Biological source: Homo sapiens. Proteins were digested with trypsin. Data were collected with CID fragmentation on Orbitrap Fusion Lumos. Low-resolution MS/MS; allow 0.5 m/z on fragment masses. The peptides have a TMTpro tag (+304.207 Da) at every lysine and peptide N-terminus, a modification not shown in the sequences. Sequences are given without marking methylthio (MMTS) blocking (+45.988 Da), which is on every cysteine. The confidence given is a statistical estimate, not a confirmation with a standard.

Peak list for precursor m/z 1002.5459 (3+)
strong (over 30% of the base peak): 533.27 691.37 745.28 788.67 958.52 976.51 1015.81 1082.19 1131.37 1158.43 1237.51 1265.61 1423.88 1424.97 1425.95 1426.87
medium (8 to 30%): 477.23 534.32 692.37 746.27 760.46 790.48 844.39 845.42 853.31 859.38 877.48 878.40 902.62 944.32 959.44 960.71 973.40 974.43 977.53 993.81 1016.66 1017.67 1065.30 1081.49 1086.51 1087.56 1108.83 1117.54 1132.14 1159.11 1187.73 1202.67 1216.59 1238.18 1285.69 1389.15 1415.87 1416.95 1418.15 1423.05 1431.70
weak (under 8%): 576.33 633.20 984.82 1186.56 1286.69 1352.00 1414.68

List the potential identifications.
GDVDVSVPEVEGKLEVPDMNIR
Conf.: 99%

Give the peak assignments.
533.27 (y4) | 745.28 (y6) | 844.39 (y7) | 973.40 (y8) | 1086.51 (y9) | 788.67 (y11^2+) | 853.31 (y12^2+) | 902.62 (y13^2+) | 1015.81 (y15^2+) | 1065.30 (y16^2+) | 1108.83 (y17^2+) | 1158.43 (y18^2+) | 1265.61 (y20^2+) | 477.23 (b2) | 576.33 (b3) | 691.37 (b4) | 790.48 (b5) | 877.48 (b6) | 976.51 (b7) | 1202.67 (b9) | 960.71 (b13^2+) | 1081.49 (b15^2+) | 1131.37 (b16^2+) | 1237.51 (b18^2+) | 859.38 (b6-H2O) | 534.32 (y4 M+1) | 692.37 (b4 M+1) | 746.27 (y6 M+1) | 845.42 (y7 M+1) | 878.40 (b6 M+1) | 974.43 (y8 M+1) | 977.53 (b7 M+1) | 1087.56 (y9 M+1)